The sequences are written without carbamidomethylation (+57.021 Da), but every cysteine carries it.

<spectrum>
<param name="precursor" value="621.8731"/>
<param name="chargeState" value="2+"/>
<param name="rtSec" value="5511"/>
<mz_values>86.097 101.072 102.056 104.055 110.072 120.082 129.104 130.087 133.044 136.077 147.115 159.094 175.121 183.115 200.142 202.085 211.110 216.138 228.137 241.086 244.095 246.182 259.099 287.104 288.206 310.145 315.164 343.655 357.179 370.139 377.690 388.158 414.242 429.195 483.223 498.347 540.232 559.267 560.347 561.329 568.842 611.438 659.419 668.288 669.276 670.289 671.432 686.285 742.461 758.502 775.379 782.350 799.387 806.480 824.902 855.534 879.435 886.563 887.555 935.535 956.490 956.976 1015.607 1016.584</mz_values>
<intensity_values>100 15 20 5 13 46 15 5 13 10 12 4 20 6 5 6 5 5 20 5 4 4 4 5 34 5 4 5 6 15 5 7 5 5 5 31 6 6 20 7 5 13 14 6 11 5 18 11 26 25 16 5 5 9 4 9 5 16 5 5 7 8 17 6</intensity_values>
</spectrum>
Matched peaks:
ion	m/z
y1	175.121
y2	288.206
y4	498.347
y5	611.438
y6	758.502
y7	886.563
y8	1015.607
b2	228.137
b3	357.179
b2-NH3	211.110
a2	200.142
int. NE	244.095
immonium L/I	86.097
immonium Q	101.072
immonium E	102.056
immonium F	120.082
Proposed peptide: LNEQFLPLIR (prob. 0.99)
Mods: none | Calculated monoisotopic mass: 1241.7132 Da | Precursor mass error: +14.8 ppm | Explained intensity: 50% | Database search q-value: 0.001 | Observed mass: 1241.732 Da

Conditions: The biological material was derived from Homo sapiens. Proteins were digested with trypsin. The instrument in this experiment was Q Exactive; ions were fragmented by HCD.